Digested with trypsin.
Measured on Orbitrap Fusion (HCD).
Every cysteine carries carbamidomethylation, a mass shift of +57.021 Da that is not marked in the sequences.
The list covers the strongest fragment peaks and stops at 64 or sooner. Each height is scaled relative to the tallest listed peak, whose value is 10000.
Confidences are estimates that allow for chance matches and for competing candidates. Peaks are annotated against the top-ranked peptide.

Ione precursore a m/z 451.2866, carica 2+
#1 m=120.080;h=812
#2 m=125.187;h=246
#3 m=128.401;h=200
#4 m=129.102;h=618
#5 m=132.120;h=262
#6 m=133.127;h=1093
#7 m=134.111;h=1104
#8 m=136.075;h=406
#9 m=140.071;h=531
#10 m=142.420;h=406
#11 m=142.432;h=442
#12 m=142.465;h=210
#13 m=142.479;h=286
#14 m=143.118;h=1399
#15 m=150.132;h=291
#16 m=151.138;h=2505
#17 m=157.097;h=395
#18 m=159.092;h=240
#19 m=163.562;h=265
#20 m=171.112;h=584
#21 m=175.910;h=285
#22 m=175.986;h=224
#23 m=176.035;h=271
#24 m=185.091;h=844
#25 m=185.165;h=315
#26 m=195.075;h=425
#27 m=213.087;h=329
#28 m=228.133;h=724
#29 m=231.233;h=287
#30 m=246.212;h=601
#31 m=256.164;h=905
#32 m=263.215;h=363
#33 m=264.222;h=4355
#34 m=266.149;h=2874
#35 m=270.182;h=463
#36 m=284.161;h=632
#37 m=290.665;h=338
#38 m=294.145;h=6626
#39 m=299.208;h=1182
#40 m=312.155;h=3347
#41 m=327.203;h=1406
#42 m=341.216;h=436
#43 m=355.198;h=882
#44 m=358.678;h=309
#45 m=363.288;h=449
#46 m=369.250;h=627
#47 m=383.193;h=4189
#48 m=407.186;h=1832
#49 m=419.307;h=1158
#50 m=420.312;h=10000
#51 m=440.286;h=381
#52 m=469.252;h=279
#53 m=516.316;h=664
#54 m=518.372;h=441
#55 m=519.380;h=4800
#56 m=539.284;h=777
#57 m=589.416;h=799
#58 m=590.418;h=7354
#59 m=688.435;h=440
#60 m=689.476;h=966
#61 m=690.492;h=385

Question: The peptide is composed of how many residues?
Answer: Residues: 9.

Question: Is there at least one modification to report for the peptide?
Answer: Modified: yes (a SILAC label on K9).

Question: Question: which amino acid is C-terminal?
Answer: K, that is, lysine.

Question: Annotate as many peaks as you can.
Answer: y1 +K[Label:2H(4)] = 151.138, y2 +L = 264.222, y3 +V = 363.288, y4 +G = 420.312, y5 +V = 519.380, b2 +VA = 171.112, b4 +DP = 383.193, b6 +VG = 539.284, y1-H2O = 133.127, y1-NH3 = 134.111, y2-H2O = 246.212, a2 = 143.118, a4 = 355.198, int. VGV = 256.164, int. GVL = 270.182, int. DPV = 312.155, int. VGVL = 369.250

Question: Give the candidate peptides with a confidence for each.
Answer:
#1 VADPVGVLK[Label:2H(4)] [confident, 99%]

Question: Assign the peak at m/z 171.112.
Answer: What appears at m/z 171.112 is b2, namely the first 2 residues (VA), charge 1+.

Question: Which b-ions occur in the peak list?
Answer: b2, b4 and b6.

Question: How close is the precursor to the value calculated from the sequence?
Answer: The theoretical m/z is 451.2864, which gives an error of +0.5 ppm.